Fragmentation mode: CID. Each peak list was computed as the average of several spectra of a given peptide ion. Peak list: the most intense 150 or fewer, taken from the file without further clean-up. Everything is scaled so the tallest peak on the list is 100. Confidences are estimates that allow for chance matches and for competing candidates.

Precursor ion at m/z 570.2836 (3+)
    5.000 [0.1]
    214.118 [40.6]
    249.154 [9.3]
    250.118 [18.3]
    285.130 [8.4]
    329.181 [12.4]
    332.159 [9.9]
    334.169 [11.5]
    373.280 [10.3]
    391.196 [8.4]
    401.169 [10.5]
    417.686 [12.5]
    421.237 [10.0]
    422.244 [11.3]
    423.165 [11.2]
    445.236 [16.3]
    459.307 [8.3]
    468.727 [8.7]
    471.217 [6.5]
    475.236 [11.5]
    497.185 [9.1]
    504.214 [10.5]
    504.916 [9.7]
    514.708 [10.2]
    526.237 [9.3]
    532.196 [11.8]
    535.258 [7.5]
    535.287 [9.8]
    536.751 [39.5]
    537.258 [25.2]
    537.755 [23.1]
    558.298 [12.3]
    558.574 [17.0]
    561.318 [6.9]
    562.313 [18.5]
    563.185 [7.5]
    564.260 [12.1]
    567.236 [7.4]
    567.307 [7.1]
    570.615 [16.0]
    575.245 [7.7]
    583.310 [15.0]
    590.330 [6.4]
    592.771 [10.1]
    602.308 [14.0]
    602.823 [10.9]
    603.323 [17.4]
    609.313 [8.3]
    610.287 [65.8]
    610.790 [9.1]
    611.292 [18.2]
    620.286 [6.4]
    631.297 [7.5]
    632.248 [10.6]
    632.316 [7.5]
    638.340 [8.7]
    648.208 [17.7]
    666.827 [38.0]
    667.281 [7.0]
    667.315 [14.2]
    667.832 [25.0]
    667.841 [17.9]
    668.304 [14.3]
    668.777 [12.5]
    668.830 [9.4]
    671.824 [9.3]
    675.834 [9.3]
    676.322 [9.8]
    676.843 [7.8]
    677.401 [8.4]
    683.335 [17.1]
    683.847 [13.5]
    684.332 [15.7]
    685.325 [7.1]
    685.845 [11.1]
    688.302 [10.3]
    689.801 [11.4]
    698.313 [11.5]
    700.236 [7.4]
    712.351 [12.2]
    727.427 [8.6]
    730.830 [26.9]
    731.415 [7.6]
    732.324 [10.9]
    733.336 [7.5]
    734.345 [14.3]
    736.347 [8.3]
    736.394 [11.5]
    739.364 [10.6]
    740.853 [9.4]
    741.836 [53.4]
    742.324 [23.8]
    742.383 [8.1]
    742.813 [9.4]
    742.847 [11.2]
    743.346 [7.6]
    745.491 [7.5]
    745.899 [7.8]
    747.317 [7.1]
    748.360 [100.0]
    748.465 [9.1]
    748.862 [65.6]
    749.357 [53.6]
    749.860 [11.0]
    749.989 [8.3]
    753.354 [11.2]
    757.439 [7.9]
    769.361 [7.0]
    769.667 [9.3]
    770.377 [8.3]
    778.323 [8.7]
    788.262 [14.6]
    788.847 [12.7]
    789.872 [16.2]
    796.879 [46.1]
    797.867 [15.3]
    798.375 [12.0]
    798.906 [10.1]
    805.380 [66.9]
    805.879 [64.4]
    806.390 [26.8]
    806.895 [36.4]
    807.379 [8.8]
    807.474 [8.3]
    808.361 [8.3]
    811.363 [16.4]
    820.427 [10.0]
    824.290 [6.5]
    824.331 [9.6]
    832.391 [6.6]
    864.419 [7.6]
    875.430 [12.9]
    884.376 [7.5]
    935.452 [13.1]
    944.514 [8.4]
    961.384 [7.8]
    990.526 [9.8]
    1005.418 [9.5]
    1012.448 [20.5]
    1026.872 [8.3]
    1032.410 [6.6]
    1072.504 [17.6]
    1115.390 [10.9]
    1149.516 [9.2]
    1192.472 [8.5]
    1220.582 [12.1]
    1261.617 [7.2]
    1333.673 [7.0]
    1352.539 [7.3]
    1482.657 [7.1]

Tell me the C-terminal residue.
K, lysine.

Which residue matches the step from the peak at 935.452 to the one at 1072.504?
The residue mass of histidine (H) is 137.059, which matches the gap of 137.052.

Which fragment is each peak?
214.118 -> b2 | 373.280 -> y3 | 391.196 -> int(NYL) | 536.751 -> y9^2+ | 537.258 -> y13^3+ | 610.287 -> y10^2+ | 610.790 -> y10^2+ isotope | 666.827 -> y11^2+ | 668.777 -> b11^2+ | 739.364 -> y12-18^2+ | 748.360 -> y12^2+ | 748.862 -> y12^2+ isotope | 749.357 -> y12^2+ 2nd isotope | 749.860 -> y12^2+ 3rd isotope | 796.879 -> y13-17^2+ | 805.380 -> y13^2+ | 805.879 -> y13^2+ isotope | 806.390 -> y13^2+ 2nd isotope | 806.895 -> y13^2+ 3rd isotope | 820.427 -> y7 | 935.452 -> y8 | 1032.410 -> b8-17 | 1072.504 -> y9

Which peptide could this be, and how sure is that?
VNYLFHDC[Carbamidomethyl]SEALLK [near certain]